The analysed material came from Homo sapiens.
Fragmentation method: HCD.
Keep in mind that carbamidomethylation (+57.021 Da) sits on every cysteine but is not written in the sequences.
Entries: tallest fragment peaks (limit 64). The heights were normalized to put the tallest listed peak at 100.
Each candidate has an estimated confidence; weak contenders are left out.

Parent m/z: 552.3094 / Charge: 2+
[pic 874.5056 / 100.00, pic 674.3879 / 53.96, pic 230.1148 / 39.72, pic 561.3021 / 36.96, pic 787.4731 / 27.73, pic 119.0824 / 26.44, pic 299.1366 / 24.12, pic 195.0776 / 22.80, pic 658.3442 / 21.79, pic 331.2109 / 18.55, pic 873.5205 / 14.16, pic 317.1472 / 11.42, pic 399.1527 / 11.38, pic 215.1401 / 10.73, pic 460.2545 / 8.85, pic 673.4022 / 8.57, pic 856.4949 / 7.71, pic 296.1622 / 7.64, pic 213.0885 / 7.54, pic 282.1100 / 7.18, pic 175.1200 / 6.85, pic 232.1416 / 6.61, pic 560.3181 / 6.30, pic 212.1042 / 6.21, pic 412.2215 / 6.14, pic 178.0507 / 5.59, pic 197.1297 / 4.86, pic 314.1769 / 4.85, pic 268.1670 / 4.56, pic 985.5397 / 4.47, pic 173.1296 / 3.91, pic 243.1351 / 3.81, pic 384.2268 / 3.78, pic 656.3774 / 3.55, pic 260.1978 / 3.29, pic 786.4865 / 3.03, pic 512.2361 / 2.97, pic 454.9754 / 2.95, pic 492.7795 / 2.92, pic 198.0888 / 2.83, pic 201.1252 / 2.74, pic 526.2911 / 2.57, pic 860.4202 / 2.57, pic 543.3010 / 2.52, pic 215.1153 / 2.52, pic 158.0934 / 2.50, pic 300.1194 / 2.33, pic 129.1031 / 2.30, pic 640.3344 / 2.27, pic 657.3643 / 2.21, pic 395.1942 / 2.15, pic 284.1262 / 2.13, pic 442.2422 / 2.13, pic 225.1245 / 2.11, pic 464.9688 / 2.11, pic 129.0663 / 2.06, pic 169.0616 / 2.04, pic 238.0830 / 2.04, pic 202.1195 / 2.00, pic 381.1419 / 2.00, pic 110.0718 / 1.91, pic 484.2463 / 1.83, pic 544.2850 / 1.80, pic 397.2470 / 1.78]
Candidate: TQSILTQ[Deamidated]VGR, high
Theoretical neutral mass: 1102.5982 Da; Explained intensity: 68%; Bond coverage: 8 of 9; From protein: TBC1 domain family member 25 (TBC1D25, Q3MII6); Location: 166-175
Fragment annotation:
y1-NH3+: 158.09
internal-SI-CO: 173.13
y1+: 175.12
internal-LT-H2O: 197.13
internal-SI: 201.13
a2+: 202.12
b2-H2O+: 212.10
b2-NH3+: 213.09
y2-NH3+: 215.12
internal-LT: 215.14
b2+: 230.11
y2+: 232.14
b3-H2O+: 299.14
b3-NH3+: 300.12
b3+: 317.15
y3+: 331.21
b4-H2O+: 412.22
y4-H2O+: 442.24
y4+: 460.25
y9-H2O++: 492.78
b5-NH3+: 526.29
precursor-H2O++: 543.30
y5+: 561.30
y6-H2O+: 656.38
y6-NH3+: 657.36
y6+: 674.39
y7+: 787.47
y8-H2O+: 856.49
y8+: 874.51
y9-NH3+: 985.54